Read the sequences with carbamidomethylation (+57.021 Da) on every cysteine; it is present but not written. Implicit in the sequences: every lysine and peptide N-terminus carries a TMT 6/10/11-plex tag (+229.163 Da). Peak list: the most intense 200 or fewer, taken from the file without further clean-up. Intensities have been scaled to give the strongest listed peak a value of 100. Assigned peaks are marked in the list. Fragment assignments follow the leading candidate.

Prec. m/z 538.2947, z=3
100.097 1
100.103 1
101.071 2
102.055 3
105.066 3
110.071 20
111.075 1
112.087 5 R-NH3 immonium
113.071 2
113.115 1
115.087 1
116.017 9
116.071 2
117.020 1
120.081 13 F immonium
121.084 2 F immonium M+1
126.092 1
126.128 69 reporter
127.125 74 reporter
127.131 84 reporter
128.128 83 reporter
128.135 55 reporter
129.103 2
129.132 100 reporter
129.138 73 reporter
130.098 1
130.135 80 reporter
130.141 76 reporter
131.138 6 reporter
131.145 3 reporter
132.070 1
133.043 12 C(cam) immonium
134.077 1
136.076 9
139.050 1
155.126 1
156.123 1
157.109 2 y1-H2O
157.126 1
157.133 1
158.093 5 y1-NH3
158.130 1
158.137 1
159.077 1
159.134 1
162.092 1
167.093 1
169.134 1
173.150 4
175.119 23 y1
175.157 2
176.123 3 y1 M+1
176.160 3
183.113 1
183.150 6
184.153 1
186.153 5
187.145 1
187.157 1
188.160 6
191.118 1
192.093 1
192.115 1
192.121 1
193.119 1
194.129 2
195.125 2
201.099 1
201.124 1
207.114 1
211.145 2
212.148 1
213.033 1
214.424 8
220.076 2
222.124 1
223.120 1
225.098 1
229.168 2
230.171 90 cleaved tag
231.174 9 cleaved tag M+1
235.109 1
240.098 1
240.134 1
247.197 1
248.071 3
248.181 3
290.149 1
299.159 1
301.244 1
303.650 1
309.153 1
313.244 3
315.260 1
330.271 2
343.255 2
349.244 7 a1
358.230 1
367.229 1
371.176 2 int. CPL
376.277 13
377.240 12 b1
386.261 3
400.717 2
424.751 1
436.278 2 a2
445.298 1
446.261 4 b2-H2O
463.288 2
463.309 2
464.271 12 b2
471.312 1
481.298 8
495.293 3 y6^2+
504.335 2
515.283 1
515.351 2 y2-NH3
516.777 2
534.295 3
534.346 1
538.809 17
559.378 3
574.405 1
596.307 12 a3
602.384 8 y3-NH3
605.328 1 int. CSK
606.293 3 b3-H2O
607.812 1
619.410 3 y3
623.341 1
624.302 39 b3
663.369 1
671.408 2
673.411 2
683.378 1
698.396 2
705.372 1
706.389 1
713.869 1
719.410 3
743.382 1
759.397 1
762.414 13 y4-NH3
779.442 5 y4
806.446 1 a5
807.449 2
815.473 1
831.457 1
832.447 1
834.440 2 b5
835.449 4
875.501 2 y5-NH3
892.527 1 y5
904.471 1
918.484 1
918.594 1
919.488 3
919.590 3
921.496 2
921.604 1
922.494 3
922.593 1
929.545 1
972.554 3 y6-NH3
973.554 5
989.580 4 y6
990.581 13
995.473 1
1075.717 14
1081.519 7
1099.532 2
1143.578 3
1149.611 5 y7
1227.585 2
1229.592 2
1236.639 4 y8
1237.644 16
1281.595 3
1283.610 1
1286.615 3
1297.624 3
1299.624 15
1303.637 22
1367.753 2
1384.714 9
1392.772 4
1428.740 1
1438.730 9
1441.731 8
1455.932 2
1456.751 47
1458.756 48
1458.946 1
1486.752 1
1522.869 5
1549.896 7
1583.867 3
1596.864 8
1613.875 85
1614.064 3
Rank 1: FSCPLCSKR
How sure: very strong
Molecular formula: C64[13C]8H119N17[15N]2O18S2; Theoretical neutral mass: 1611.8631 Da; Mass error: -0.5 ppm; Intensity explained: 62%; Cleavages seen: 7 of 8; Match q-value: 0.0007; Protein match: Krueppel-like factor 16 (KLF16, Q9BXK1); Protein positions: 187-195; Species: Homo sapiens; Measured neutral mass: 1611.862 Da

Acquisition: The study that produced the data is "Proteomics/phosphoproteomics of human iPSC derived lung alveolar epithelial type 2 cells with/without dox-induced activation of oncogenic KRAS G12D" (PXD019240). The sample material stems from Homo sapiens. Protease: trypsin. Spectrometer: Q Exactive HF-X. Note that fragments of known charge are reported as if singly charged.